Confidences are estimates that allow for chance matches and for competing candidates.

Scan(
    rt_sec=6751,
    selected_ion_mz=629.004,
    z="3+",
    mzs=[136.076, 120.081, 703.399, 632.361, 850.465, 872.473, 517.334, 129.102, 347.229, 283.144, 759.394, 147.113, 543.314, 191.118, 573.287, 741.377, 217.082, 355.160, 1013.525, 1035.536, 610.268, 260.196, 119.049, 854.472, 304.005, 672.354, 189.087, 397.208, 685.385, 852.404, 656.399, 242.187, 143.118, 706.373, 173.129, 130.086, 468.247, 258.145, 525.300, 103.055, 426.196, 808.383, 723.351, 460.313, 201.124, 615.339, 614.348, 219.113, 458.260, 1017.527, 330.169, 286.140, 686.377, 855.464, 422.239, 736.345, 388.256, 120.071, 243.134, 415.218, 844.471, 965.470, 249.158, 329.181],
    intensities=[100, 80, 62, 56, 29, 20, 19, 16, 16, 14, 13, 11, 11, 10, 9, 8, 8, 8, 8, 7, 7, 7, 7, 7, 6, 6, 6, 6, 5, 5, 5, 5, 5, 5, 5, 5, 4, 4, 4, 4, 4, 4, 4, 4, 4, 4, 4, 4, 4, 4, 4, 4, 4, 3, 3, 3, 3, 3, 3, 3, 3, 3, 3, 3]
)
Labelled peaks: 147.113 y1+ +K; 260.196 y2+ +L; 347.229 y3+ +S; 460.313 y4+ +L; 517.334 y5+ +G; 632.361 y6+ +N[Deamidated]; 703.399 y7+ +A; 850.465 y8+ +F; 1013.525 y9+ +Y; 217.082 b2+ +SE; 330.169 b3+ +L; 458.260 b4+ +K; 573.287 b5+ +D; 672.354 b6+ +V; 759.394 b7+ +S; 872.473 b8+ +L; 1035.536 b9+ +Y; 129.102 y1-H2O+; 130.086 y1-NH3+; 242.187 y2-H2O+; 614.348 y6-H2O+; 615.339 y6-NH3+; 685.385 y7-H2O+; 686.377 y7-NH3+; 741.377 b7-H2O+; 1017.527 b9-H2O+; 189.087 a2+; 173.129 int(SL-CO); 191.118 int(FA-CO); 201.124 int(SL); 219.113 int(FA); 243.134 int(EL); 258.145 int(GLS); 286.140 int(N[Deamidated]GL); 415.218 int(DVSL); 120.081 imm(F); 136.076 imm(Y)
Call: SELKDVSLYFAN[Deamidated]GLSLK (confidence 0.99)
Modifications: deamidation on N12; Chemical formula: C86H137N19O28; Monoisotopic mass: 1883.9880 Da; Residues whose order the peaks leave open: S1-E2

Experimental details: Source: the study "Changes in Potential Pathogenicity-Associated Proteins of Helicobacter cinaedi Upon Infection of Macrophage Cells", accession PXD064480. Sample species: Helicobacter cinaedi CCUG 18818 = ATCC BAA-847. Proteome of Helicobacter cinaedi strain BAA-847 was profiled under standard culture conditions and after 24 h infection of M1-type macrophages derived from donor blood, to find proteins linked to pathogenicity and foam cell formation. Bacterial cells lysed in SDS/urea, reduced with DTT, alkylated with iodoacetamide, trypsin digested, StageTip desalted; nanoLC on 50 cm C18 column, Q Exactive HF-X DDA top-15 HCD; Mascot and X! Tandem search. Sample details: strain: ATCC BAA-847. Digestion protease: trypsin.